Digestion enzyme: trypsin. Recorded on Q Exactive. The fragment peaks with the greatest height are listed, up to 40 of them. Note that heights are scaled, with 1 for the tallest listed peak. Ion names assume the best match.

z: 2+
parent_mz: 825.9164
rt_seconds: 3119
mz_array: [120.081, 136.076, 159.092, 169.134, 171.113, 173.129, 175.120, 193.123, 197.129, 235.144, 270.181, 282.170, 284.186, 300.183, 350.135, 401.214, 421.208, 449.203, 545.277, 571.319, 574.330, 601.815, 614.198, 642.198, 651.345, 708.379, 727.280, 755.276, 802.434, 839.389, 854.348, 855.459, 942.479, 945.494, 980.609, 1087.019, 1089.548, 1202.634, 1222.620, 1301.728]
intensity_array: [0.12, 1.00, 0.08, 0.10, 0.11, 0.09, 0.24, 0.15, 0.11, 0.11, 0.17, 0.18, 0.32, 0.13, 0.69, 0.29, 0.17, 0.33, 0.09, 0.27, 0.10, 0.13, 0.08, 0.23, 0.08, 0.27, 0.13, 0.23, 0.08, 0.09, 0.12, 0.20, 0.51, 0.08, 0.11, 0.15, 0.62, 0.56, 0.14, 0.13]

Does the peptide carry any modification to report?
None.

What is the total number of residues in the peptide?
Peptide length = 14 residues.

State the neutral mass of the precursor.
That works out to 1649.818 Da: (m/z − 1.00728) × 2.

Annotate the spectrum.
- 175.120: y1 +R
- 401.214: y3 +PE
- 571.319: y5 +GL
- 708.379: y6 +H
- 942.479: y8 +SF
- 1089.548: y9 +F
- 545.277: y9²⁺
- 1202.634: y10 +L
- 601.815: y10²⁺
- 350.135: b3 +ADY
- 449.203: b4 +V
- 421.208: a4
- 171.113: int(GL)
- 120.081: immonium F
- 136.076: immonium Y

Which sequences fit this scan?
ADYVLFSFHGLPER (secure, 99%)

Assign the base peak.
m/z 136.076 corresponds to immonium Y, i.e. the immonium ion of tyrosine.

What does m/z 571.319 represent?
m/z 571.319 corresponds to y5, i.e. the last 5 residues (GLPER), charge 1+.

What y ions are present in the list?
y1, y3, y5, y6, y8, y9 and y10.